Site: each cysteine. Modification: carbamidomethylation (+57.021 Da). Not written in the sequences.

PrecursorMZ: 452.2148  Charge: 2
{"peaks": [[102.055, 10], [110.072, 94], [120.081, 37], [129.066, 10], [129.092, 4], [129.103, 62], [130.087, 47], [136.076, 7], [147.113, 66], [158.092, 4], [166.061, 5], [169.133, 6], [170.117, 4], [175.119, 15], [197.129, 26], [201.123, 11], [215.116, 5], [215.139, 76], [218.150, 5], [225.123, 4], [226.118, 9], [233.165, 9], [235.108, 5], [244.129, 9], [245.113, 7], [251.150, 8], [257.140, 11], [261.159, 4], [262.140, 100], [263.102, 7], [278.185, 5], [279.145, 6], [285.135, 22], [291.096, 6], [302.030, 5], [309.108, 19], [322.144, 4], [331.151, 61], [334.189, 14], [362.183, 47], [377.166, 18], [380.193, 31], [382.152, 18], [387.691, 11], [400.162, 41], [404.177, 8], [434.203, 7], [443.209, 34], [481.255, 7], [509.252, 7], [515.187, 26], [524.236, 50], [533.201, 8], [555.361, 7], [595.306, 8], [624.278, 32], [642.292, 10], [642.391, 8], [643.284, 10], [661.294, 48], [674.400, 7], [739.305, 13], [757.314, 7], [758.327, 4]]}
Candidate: EIHFDDK (99%)
Molecular formula: C40H58N10O14
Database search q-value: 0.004
Protein match: Myomesin-1 (MYOM1, P52179)
Residues: 404-410
Protein's organism: Homo sapiens
Observed mass: 902.415 Da
Peptide ends: one end was not made by the enzyme
Order taken from the database: none
Identified fragments: y1 at 147.11; y2 at 262.14; y3 at 377.17; y4 at 524.24; y5 at 661.29; y5^2 at 331.15; y6^2 at 387.69; b3 at 380.19; b5 at 642.29; b6 at 757.31; y1-H2O at 129.10; y1-NH3 at 130.09; y2-H2O at 244.13; y2-NH3 at 245.11; y5-H2O at 643.28; y5-H2O^2 at 322.14; b2-H2O at 225.12; b3-H2O at 362.18; b4-H2O at 509.25; b5-H2O at 624.28; b6-H2O at 739.31; a1 at 102.06; a2 at 215.14; precursor-H2O^2 at 443.21; int. FD-CO at 235.11; int. IH at 251.15; int. HF-CO at 257.14; int. FD at 263.10; int. HF at 285.14; int. HFD at 400.16; int. HFDD at 515.19; imm H at 110.07; imm F at 120.08

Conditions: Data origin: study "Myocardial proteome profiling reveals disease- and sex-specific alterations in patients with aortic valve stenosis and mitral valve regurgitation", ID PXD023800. Biological source: Homo sapiens. Recorded for this sample: run type: pooled QC; method: Q Exactive HF-X, label-free data-dependent acquisition, unfractionated. Proteins were cut into peptides with trypsin. These are HCD spectra.